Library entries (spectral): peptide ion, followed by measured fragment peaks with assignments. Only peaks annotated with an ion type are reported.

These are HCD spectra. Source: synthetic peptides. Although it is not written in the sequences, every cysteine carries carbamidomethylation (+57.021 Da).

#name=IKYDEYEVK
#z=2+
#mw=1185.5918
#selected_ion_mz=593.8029
m/z (Th)	RA	assignment
129.102	999	y1-H2O
130.086	75	y1-NH3
136.076	146	imm(Y)
147.113	200	y1
242.186	96	b2
246.181	117	y2
375.224	34	y3
405.248	32	b3
408.141	87	YDE internal
528.751	52	y8-NH3²⁺
537.181	40	DEYE internal
537.262	201	y8²⁺
538.286	59	y4
571.205	47	YDEY internal
667.324	61	y5
782.358	96	y6
927.408	47	y7-H2O
945.420	500	y7
1073.516	66	y8
How sure: firm

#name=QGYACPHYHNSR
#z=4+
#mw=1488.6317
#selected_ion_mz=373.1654
m/z (Th)	RA	assignment
110.071	296	imm(H)
133.043	184	imm(C(cam))
136.076	999	imm(Y)
168.077	117	b2-H2O
169.061	99	b2-NH3
175.119	102	y1
193.097	282	GY-CO internal
204.080	80	AC-CO internal
207.124	63	PH-CO internal
221.093	54	GY internal
232.076	107	AC internal
235.119	425	PH internal
262.152	96	y2
273.135	105	HY-CO internal
301.129	151	HY internal
331.140	138	b3-H2O
332.126	59	b3-NH3
359.167	60	y3-NH3
376.194	205	y3
398.184	78	y6-H2O²⁺
402.177	183	b4-H2O
407.191	489	y6²⁺
455.718	579	y7²⁺
513.253	350	y4
535.732	62	y8²⁺
571.250	64	y9²⁺
676.316	640	y5
813.377	126	y6
910.425	128	y7
How sure: firm

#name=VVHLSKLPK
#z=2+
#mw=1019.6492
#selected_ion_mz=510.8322
m/z (Th)	RA	assignment
110.071	134	imm(H)
129.102	374	y1-H2O
147.113	48	y1
171.149	187	a2
199.144	56	b2
223.155	49	HL-CO internal
226.155	114	y2-H2O
237.135	39	VH internal
244.165	410	y2
251.150	103	HL internal
336.203	274	b3
357.250	46	y3
402.758	192	y7-H2O²⁺
411.763	999	y7²⁺
442.302	85	LSKL internal
449.287	66	b4
461.297	154	y8²⁺
466.279	52	HLSK internal
572.377	165	y5
664.415	53	b6
685.461	250	y6
759.489	80	b7-H2O
777.504	70	b7
822.520	195	y7
How sure: firm

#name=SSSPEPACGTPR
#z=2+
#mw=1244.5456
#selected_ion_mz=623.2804
m/z (Th)	RA	assignment
102.055	26	imm(E)
141.102	29	PA-CO internal
147.077	26	a2
157.061	99	b2-H2O
157.097	48	SP-CO internal
167.082	14	SP-H2O internal
169.097	44	PA internal
175.071	23	b2
175.119	24	y1
185.092	71	SP internal
199.108	179	TP internal
227.103	221	PE internal
244.093	79	b3-H2O
255.144	31	y2-NH3
272.172	71	y2
296.124	87	SPE-H2O internal
314.135	59	SPE internal
329.126	27	PAC internal
379.684	313	y7²⁺
430.241	87	y4
483.725	27	y9-H2O²⁺
487.197	31	PACGT internal
492.731	32	y9²⁺
573.250	14	y5-NH3
590.271	143	y5
661.308	130	y6
740.352	24	y7-H2O
741.338	31	y7-NH3
758.361	999	y7
869.394	43	y8-H2O
887.404	104	y8
984.455	245	y9
1071.492	32	y10
How sure: firm

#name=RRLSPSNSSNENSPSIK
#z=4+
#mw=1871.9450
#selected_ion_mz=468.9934
m/z (Th)	RA	assignment
147.113	120	y1
222.644	91	y4²⁺
347.229	86	y3
406.230	506	b7²⁺
410.206	99	b11³⁺
440.741	353	b8-H2O²⁺
444.281	527	y4
449.746	689	b8²⁺
464.491	74	precursor-H2O⁴⁺
464.739	150	precursor-NH3⁴⁺
464.989	90	precursor-NH3⁴⁺ isotope
477.230	132	b13³⁺
484.257	382	b9-H2O²⁺
493.262	658	b9²⁺
531.314	383	y5
550.284	999	b10²⁺
606.293	87	b11-NH3²⁺
614.805	513	b11²⁺
628.330	89	y6-NH3
645.356	522	y6
663.313	173	b12-NH3²⁺
671.826	167	b12²⁺
774.399	168	y7
871.416	69	y8-NH3
888.442	153	y8
How sure: firm

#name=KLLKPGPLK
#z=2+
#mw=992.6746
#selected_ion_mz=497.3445
m/z (Th)	RA	assignment
129.102	927	y1-H2O
130.086	77	y1-NH3
147.113	247	y1
224.174	59	b2-H2O
242.186	197	b2
260.196	81	y2
355.270	124	b3
424.291	72	b8²⁺
433.297	274	y8²⁺
483.366	135	b4
488.340	195	precursor-H2O²⁺
488.832	999	precursor-NH3²⁺
511.324	592	y5
639.418	184	y6
752.503	834	y7
847.574	208	b8
865.588	726	y8
How sure: firm